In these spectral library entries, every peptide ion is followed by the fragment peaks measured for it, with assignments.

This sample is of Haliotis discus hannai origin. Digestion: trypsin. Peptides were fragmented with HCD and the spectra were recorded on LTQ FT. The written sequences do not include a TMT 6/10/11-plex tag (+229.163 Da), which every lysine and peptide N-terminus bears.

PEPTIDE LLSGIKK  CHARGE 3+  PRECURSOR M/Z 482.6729
120.081	8	?
136.076	5	?
156.123	5	?
159.091	5	?
159.133	4	?
173.149	6	?
175.119	9	?
176.159	6	?
182.117	6	?
186.153	5	?
188.159	7	?
229.167	4	?
230.170	100	intact tag
248.180	13	?
286.702	4	?
315.259	18	a_1
343.254	29	b_1
358.228	5	?
359.212	4	?
376.275	45	y_1
452.323	7	y_4^2
455.281	3	?
456.338	12	b_2
471.313	4	?
475.344	3	?
489.359	7	?
495.839	16	y_5^2
504.371	3	?
530.348	7	?
535.870	3	b_6^2
543.370	6	b_3
544.875	8	?
552.380	24	y_6^2
572.396	4	a_4
575.407	4	?
577.284	6	?
578.416	5	?
600.391	8	b_4
608.922	15	?
635.334	3	?
636.432	3	?
643.938	4	?
644.441	45	?
644.941	52	?
645.946	64	?
685.477	4	a_5
713.474	4	b_5
716.365	11	?
733.533	3	y_2
748.521	4	?
787.401	5	?
832.544	5	?
833.545	6	?
835.554	7	?
913.608	3	?
945.627	6	?
946.629	7	?
948.637	8	?
990.672	4	y_5
1059.714	3	?
1061.722	4	?
1129.748	18	?
1131.751	13	?
1135.769	21	?
Confidence: 99%